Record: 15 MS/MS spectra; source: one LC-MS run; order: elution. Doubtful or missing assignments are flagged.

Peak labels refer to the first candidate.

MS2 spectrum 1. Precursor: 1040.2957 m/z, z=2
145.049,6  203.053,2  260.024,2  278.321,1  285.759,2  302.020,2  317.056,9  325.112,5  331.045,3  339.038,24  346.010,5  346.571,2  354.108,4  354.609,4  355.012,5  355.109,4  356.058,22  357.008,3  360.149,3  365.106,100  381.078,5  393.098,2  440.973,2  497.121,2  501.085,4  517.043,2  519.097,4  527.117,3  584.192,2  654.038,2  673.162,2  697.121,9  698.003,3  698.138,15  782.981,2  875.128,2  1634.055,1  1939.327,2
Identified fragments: nothing assigned
Ranking: unassigned

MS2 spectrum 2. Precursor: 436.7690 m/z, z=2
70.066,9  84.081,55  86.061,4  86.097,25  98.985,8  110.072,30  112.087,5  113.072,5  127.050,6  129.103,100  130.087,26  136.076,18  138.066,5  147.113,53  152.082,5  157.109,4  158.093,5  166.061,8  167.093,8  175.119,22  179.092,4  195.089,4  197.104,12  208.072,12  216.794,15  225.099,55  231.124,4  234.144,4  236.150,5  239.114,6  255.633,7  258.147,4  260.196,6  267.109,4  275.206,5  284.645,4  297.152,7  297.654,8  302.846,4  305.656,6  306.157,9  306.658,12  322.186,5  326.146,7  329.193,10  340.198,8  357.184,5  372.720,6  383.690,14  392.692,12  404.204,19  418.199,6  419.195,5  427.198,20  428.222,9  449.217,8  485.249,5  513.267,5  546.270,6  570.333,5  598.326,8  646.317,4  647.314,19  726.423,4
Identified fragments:
m/z 147.113: y1 +K
m/z 275.206: y2 +K
m/z 357.184: b3 +RAE
m/z 485.249: b4 +Q
m/z 598.326: b5 +L
m/z 726.423: b6 +K
m/z 129.103: y1-H2O
m/z 130.087: y1-NH3
m/z 329.193: a3
m/z 570.333: a5
m/z 84.081: K-NH3 immonium
m/z 86.097: L/I immonium
m/z 112.087: R-NH3 immonium
Ranking:
- RAEQLKK [50%]
- other [50%]

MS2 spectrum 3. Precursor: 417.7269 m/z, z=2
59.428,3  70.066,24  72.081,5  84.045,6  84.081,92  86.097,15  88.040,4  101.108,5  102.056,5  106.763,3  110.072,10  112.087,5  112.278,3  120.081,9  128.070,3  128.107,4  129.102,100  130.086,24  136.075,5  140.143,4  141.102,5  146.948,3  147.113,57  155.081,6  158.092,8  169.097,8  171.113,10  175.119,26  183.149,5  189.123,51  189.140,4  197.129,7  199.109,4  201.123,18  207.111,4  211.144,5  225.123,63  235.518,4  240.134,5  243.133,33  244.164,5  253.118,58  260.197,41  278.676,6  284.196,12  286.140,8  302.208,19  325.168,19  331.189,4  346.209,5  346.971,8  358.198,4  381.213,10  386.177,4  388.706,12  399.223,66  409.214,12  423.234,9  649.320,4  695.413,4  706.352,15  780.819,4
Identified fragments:
m/z 175.119: y1 +R
m/z 423.234: y3 +FT
m/z 325.168: y5^2+ +PE
m/z 706.352: y6 +G
m/z 158.092: y1-NH3
m/z 169.097: b2-NH3
m/z 101.108: a1
m/z 409.214: p-NH3^2+
m/z 70.066: P immonium
m/z 84.045: E-H2O immonium
m/z 84.081: K-NH3 immonium
m/z 102.056: E immonium
m/z 112.087: R-NH3 immonium
m/z 120.081: F immonium
Ranking:
- KGPEFTR [70%]
- other [30%]

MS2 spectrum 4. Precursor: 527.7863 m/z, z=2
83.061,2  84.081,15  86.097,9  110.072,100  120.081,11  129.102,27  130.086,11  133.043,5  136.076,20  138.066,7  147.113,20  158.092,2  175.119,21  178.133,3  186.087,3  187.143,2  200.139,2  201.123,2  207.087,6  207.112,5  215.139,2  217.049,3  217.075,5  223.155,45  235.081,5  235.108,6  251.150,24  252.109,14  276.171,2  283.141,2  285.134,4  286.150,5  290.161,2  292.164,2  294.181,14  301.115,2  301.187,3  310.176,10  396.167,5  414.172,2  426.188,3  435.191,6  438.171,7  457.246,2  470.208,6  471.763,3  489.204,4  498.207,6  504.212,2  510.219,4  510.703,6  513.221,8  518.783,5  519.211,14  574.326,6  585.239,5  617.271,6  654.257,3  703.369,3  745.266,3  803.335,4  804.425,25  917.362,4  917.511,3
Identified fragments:
m/z 175.119: y1 +R
m/z 574.326: y6
m/z 703.369: y7 +E
m/z 804.425: y8 +T
m/z 917.511: y9 +I
m/z 251.150: b2 +HI
m/z 158.092: y1-NH3
m/z 223.155: a2
m/z 518.783: p-H2O^2+
m/z 187.143: internal IT-CO
m/z 215.139: internal IT
m/z 86.097: L/I immonium
m/z 110.072: H immonium
Ranking:
- HITESGLAAR [75%]
- other [25%]
Likely co-fragmented peptide: HNADFC(cam)YK (2+, m/z 527.72): y1 147.113, b2 252.109, y2 310.176, b4 438.171, y3 470.208, b5 585.239, y4 617.271, y6 803.335

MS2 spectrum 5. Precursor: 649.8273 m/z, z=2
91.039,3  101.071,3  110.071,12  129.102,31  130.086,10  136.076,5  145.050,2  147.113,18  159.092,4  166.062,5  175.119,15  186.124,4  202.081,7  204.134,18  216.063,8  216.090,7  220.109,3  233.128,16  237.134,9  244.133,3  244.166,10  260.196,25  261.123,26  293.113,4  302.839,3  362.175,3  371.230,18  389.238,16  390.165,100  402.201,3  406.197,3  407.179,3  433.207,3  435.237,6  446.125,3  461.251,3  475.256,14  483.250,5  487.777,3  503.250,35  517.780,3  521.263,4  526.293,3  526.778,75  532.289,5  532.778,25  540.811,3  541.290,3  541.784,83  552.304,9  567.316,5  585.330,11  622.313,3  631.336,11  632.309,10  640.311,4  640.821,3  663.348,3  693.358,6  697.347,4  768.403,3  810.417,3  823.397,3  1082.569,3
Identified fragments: nothing assigned
Ranking: unidentified

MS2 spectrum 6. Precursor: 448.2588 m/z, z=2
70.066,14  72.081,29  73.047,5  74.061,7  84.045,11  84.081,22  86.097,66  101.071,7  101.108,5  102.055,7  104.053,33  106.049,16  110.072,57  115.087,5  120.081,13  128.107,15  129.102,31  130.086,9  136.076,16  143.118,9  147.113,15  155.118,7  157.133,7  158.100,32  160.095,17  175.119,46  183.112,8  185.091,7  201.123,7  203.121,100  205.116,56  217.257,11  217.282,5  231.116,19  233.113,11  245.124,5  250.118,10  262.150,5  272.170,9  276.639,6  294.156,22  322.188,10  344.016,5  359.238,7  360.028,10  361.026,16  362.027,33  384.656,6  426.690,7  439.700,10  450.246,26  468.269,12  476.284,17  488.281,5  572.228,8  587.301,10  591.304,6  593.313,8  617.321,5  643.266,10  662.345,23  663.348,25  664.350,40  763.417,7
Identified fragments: nothing assigned
Ranking: unidentified

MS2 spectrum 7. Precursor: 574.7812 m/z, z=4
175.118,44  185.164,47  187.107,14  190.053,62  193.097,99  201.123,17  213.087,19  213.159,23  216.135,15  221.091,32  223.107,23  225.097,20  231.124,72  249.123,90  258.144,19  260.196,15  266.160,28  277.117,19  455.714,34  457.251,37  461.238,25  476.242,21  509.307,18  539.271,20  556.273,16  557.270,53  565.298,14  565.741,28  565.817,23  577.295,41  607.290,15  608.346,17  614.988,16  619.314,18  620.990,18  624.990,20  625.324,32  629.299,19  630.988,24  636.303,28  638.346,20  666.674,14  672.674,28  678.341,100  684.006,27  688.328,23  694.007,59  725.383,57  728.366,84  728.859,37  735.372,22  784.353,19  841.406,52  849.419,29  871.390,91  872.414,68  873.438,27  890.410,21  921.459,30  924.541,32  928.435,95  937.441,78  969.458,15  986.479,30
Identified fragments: nothing assigned
Ranking: no reliable match

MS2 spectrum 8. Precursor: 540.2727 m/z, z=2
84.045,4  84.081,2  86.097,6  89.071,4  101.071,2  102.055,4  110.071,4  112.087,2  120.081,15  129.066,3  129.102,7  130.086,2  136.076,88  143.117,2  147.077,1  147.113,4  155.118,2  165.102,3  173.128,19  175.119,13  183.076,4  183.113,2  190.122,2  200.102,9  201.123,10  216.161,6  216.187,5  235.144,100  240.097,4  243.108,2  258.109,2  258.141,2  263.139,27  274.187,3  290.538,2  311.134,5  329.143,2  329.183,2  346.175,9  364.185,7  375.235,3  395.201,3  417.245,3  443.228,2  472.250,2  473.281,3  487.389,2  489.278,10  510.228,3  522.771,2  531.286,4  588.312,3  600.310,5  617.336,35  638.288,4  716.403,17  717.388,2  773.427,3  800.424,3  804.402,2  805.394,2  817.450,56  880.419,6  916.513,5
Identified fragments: nothing assigned
Ranking: no peptide assigned

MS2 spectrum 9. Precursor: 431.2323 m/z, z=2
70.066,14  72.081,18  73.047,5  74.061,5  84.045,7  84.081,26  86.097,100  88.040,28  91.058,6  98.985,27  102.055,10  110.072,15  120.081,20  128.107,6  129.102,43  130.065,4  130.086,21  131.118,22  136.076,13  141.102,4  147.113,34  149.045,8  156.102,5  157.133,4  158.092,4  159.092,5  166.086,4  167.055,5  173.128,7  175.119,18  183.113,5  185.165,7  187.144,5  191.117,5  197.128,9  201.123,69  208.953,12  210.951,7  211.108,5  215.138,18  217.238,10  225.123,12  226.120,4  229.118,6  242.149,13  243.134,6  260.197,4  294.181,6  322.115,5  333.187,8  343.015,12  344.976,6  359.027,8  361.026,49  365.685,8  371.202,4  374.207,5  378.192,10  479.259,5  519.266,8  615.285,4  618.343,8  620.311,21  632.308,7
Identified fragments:
m/z 175.119: y1 +R
m/z 333.187: y3 +GT
m/z 519.266: y4 +W
m/z 620.311: y5 +T
m/z 242.149: b2 +LQ
m/z 158.092: y1-NH3
m/z 365.685: y6-H2O^2+
m/z 225.123: b2-NH3
m/z 74.061: T immonium
m/z 84.045: Q-NH3 immonium
m/z 86.097: L/I immonium
m/z 159.092: W immonium
Ranking:
- LQTWGTR [65%]
- other [35%]

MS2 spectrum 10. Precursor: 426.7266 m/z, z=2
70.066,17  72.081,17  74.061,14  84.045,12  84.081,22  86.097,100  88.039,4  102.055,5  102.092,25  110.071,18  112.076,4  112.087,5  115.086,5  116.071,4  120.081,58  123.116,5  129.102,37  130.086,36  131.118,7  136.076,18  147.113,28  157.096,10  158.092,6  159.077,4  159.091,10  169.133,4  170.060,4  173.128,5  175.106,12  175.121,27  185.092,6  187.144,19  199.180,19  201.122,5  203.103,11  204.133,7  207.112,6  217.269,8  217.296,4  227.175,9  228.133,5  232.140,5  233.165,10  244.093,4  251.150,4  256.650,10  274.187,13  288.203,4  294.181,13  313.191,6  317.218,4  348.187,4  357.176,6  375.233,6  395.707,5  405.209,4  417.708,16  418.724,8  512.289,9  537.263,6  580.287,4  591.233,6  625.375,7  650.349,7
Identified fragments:
m/z 147.113: y1 +K
m/z 294.181: y2 +F
m/z 537.263: y4 +NE
m/z 650.349: y5 +L
m/z 203.103: b2 +TT
m/z 129.102: y1-H2O
m/z 130.086: y1-NH3
m/z 405.209: y3-H2O
m/z 185.092: b2-H2O
m/z 74.061: a1
m/z 175.106: a2
m/z 357.176: internal LNE
m/z 84.045: E-H2O immonium
m/z 84.081: K-NH3 immonium
m/z 86.097: L/I immonium
m/z 102.055: E immonium
m/z 120.081: F immonium
Ranking:
- TTLNEFK [45%]
- other [55%]

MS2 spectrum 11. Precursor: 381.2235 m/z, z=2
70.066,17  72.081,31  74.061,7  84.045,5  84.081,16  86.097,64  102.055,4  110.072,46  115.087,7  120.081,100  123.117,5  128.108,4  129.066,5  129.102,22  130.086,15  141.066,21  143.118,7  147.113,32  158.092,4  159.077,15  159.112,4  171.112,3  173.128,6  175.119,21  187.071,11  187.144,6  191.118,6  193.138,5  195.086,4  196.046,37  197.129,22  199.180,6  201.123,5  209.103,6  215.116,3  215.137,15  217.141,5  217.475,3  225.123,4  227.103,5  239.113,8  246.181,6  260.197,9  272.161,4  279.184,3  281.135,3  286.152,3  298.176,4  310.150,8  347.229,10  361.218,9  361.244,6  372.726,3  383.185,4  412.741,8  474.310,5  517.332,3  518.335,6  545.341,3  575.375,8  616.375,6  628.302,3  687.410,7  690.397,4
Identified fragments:
m/z 147.113: y1 +K
m/z 260.197: y2 +L
m/z 361.244: y3 +T
m/z 575.375: y5 +TL
m/z 690.397: y6 +D
m/z 187.071: b2 +AD
m/z 129.102: y1-H2O
m/z 130.086: y1-NH3
m/z 279.184: y5-H2O^2+
m/z 159.077: a2
m/z 74.061: T immonium
m/z 84.081: K-NH3 immonium
m/z 86.097: L/I immonium
Ranking:
- ADTLTLK [75%]
- other [25%]
Likely co-fragmented peptide: FATHAAALSVR (3+, m/z 381.88): y1 175.119, y3 361.218, y5 545.341, y6 616.375, y7 687.410

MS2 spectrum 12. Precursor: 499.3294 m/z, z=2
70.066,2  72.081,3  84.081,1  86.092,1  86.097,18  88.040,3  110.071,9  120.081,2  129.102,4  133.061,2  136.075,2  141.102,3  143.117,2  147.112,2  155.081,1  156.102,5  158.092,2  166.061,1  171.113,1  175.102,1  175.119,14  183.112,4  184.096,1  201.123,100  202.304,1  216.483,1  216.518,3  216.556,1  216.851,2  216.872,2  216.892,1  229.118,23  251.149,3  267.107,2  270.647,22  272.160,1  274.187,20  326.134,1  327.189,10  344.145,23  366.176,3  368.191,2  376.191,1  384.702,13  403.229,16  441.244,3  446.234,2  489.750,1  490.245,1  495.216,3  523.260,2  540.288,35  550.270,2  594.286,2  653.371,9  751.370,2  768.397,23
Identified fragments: nothing assigned
Ranking: no reliable match

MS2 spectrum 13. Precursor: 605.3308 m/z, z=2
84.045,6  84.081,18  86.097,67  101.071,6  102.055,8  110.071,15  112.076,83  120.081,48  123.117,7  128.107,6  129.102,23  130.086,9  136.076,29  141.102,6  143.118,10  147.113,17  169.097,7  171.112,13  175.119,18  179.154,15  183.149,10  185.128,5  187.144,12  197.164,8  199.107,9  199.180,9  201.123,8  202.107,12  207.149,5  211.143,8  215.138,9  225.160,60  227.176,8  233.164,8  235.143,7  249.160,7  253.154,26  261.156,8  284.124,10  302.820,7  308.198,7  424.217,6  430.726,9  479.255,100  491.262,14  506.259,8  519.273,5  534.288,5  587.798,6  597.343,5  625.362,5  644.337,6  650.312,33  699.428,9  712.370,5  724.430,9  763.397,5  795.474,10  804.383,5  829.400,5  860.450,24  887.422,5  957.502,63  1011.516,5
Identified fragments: nothing assigned
Ranking: no reliable match

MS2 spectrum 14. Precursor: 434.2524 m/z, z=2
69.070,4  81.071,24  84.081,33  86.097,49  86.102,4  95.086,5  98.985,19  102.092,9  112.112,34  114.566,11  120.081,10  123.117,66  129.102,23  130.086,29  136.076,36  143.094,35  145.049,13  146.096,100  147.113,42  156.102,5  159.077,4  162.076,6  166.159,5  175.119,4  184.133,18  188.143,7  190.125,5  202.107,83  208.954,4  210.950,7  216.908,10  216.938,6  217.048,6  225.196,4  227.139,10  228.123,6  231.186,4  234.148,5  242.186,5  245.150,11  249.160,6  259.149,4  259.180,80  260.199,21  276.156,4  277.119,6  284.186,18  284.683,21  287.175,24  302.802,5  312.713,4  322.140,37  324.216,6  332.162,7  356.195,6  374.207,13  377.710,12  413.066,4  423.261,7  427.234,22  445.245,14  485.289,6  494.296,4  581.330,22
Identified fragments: nothing assigned
Ranking: unknown

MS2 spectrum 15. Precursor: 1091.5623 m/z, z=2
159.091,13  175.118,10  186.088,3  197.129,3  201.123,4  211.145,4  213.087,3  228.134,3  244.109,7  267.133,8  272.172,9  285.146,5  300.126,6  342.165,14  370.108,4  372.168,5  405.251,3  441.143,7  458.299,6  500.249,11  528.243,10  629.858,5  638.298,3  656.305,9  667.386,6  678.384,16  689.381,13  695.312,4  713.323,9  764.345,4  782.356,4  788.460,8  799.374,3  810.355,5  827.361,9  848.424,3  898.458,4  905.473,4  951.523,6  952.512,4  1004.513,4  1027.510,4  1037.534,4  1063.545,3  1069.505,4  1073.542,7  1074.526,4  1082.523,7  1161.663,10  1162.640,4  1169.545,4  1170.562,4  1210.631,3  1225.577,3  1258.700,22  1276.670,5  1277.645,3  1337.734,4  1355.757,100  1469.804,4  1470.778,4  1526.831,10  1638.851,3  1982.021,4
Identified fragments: nothing assigned
Ranking: no peptide assigned

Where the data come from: The sample was taken from Mus musculus. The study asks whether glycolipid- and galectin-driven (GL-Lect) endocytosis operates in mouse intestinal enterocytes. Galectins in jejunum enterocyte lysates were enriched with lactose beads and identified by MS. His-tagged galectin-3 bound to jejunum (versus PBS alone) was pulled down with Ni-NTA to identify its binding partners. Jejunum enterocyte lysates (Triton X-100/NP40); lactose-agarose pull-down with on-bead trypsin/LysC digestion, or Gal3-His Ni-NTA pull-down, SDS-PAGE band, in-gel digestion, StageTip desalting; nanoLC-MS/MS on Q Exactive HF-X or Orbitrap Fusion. Sample conditions: strain: C57BL/6; material: jejunum enterocytes. Proteolysis: trypsin. Frag. method: HCD.